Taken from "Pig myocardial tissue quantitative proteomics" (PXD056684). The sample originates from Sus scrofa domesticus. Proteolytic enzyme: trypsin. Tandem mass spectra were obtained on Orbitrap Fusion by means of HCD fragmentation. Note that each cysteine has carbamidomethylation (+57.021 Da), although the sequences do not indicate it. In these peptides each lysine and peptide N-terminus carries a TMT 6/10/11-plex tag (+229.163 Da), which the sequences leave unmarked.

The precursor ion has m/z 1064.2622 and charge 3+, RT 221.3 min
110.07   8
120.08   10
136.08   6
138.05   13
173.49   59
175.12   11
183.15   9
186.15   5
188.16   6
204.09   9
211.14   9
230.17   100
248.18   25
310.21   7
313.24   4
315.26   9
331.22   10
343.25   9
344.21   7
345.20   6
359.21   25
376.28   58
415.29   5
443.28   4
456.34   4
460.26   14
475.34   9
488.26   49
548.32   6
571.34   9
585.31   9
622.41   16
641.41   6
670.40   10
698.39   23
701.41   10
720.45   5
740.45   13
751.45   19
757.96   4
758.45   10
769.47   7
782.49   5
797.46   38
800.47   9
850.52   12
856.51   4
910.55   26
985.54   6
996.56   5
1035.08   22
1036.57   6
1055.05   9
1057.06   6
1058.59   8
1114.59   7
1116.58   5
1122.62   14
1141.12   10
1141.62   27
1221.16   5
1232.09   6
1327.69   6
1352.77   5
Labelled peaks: y_1 (376.28), y_2 (475.34), y_3 (622.41), y_4 (751.45), y_5 (850.52), y_13++ (1035.08), y_15++ (1141.12), b_1 (359.21), b_2 (488.26), b_3 (585.31), b_4 (698.39), b_5 (797.46), b_6 (910.55), b_8 (1122.62), b_9++ (740.45), b_13++ (985.54), b_15++ (1114.59), a_1 (331.22), a_2 (460.26), a_4 (670.40), a_5 (769.47), precursor-NH3+++ (1058.59), internal-PI-CO (183.15), internal-PI (211.14), internal-PIV (310.21), immonium F (120.08), immonium Y (136.08), tag ion (230.17), y_15++ iso1 (1141.62)
Candidates:
1) EEPIVIPDKPYTEEEIVEFVK, secure, 99%
Theoretical neutral mass: 3189.7669 Da | Error: -0.7 ppm | Explained intensity: 65% | Backbone bonds with an ion: 15 of 20 | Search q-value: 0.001 | Precursor neutral mass: 3189.765 Da | Termini: one end was not made by the enzyme